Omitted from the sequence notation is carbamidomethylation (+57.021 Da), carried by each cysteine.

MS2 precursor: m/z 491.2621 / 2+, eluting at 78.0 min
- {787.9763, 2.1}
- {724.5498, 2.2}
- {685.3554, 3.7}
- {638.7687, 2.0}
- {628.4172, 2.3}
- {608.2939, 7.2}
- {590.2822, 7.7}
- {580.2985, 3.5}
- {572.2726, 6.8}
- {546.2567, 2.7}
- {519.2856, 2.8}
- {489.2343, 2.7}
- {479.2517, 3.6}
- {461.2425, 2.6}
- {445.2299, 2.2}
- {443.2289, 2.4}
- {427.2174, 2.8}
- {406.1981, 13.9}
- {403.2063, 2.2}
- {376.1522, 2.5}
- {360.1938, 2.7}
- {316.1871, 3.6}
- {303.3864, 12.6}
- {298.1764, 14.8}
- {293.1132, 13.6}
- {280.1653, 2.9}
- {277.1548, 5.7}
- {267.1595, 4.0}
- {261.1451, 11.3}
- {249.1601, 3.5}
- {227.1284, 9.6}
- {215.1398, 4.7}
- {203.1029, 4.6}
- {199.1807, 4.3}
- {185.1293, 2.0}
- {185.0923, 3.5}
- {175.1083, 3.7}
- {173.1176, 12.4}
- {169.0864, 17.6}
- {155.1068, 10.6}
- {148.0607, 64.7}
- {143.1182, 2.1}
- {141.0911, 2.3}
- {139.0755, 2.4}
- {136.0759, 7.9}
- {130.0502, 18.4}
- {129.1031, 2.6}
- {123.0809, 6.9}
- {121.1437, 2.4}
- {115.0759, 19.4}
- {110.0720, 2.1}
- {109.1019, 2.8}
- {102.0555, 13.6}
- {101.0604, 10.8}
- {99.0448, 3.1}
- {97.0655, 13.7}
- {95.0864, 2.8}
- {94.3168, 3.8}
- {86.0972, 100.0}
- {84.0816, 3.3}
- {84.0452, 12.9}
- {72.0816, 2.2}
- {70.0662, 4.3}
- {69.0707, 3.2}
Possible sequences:
1) TTLYEIIE (99%)
Modifications: none
Chemical formula: C45H72N8O16
Explained intensity: 61%
Bond coverage: 6 of 7
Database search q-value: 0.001
From protein: 5-amino-6-(D-ribitylamino)uracil--L-tyrosine 4-hydroxyphenyl transferase 2 (cofH2, Q6M160)
Neutral mass: 980.510 Da
Matched peaks:
- {787.9763, 2.1} = none
- {724.5498, 2.2} = none
- {685.3554, 3.7} = none
- {638.7687, 2.0} = none
- {628.4172, 2.3} = none
- {608.2939, 7.2} = b5
- {590.2822, 7.7} = b5-18
- {580.2985, 3.5} = a5
- {572.2726, 6.8} = none
- {546.2567, 2.7} = none
- {519.2856, 2.8} = internal LYEI
- {489.2343, 2.7} = none
- {479.2517, 3.6} = b4
- {461.2425, 2.6} = b4-18
- {445.2299, 2.2} = none
- {443.2289, 2.4} = none
- {427.2174, 2.8} = none
- {406.1981, 13.9} = internal LYE
- {403.2063, 2.2} = none
- {376.1522, 2.5} = none
- {360.1938, 2.7} = none
- {316.1871, 3.6} = b3
- {303.3864, 12.6} = none
- {298.1764, 14.8} = b3-18
- {293.1132, 13.6} = internal YE
- {280.1653, 2.9} = none
- {277.1548, 5.7} = internal LY
- {267.1595, 4.0} = none
- {261.1451, 11.3} = y2
- {249.1601, 3.5} = internal LY-28
- {227.1284, 9.6} = none
- {215.1398, 4.7} = internal TL
- {203.1029, 4.6} = b2
- {199.1807, 4.3} = none
- {185.1293, 2.0} = none
- {185.0923, 3.5} = b2-18
- {175.1083, 3.7} = a2
- {173.1176, 12.4} = none
- {169.0864, 17.6} = none
- {155.1068, 10.6} = none
- {148.0607, 64.7} = y1
- {143.1182, 2.1} = none
- {141.0911, 2.3} = none
- {139.0755, 2.4} = none
- {136.0759, 7.9} = immonium Y
- {130.0502, 18.4} = y1-18
- {129.1031, 2.6} = none
- {123.0809, 6.9} = none
- {121.1437, 2.4} = none
- {115.0759, 19.4} = none
- {110.0720, 2.1} = none
- {109.1019, 2.8} = none
- {102.0555, 13.6} = immonium E
- {101.0604, 10.8} = none
- {99.0448, 3.1} = none
- {97.0655, 13.7} = none
- {95.0864, 2.8} = none
- {94.3168, 3.8} = none
- {86.0972, 100.0} = immonium L/I
- {84.0816, 3.3} = none
- {84.0452, 12.9} = immonium E-18
- {72.0816, 2.2} = none
- {70.0662, 4.3} = none
- {69.0707, 3.2} = none

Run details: The material is from Methanococcus maripaludis. Sample conditions: strain: JJ (DSM 2067); genome: CP026606; material: cells; medium: McSe medium. Cleaved with trypsin. Data were collected with HCD fragmentation on Q Exactive.